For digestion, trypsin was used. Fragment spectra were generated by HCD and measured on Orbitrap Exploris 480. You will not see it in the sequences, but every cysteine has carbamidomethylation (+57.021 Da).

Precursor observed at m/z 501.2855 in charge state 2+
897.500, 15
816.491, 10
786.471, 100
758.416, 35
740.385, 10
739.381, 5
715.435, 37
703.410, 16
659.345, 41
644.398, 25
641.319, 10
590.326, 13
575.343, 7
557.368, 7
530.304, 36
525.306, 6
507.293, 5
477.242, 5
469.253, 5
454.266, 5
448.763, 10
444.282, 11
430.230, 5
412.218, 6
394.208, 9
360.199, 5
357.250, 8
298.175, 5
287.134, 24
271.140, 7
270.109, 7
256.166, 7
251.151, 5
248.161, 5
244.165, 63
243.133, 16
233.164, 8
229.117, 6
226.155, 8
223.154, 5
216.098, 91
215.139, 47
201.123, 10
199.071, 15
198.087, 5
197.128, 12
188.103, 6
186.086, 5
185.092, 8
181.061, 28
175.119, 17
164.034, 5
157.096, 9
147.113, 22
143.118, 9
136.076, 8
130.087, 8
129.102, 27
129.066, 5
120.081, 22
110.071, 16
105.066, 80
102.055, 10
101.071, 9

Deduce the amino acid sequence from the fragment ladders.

The precursor sits at m/z 501.2855 with charge 2+, so the neutral mass is 1000.556 Da.

Starting from water plus a proton (19.018), the y series reads from the C-terminus:
y1 147.113: +128.095 = K
y2 244.165: +97.052 = P
y3 357.250: +113.085 = L/I
y4 444.282: +87.032 = S
y5 557.368: +113.086 = L/I
y6 644.398: +87.030 = S
y7 715.435: +71.037 = A
y8 786.471: +71.036 = A
Step from the final y ion to the whole peptide (MH+): 215.09 = a gap consistent with N + T, or Q + S

b series, reading in from the N-terminus, initial value a proton (1.007):
b2 216.098: +215.091 = a gap consistent with N + T, or Q + S
b3 287.134: +71.036 = A

Result: <gap 215.091>AASLSLPK, incomplete where a mass is shown. Any L could be I.

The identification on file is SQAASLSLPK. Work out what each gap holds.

- SQ: calculated 215.091, observed 215.091
Total: 1000.555 Da calculated, 1000.556 Da from the precursor.

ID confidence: 0.99
Fragment assignments: y8 = 786.47, b2 = 216.10, y2 = 244.17, y7 = 715.44, y1-H2O = 129.10, y6 = 644.40, b3 = 287.13, y1 = 147.11, y9-NH3 = 897.50, b2-NH3 = 199.07, y4 = 444.28, y9-H2O++ = 448.76, internal SL = 201.12, imm(Q) = 101.07, y2-H2O = 226.16, y3 = 357.25, y1-NH3 = 130.09, internal QAA = 271.14, b3-NH3 = 270.11, y5 = 557.37, a2 = 188.10, internal SLP = 298.18, b2-H2O = 198.09
Probably mixed in: EIVEGLNAR, 2+, precursor 500.77. Ions: y1 = 175.12, b2 = 243.13, y3 = 360.20, y5 = 530.30, y6 = 659.35, y7 = 758.42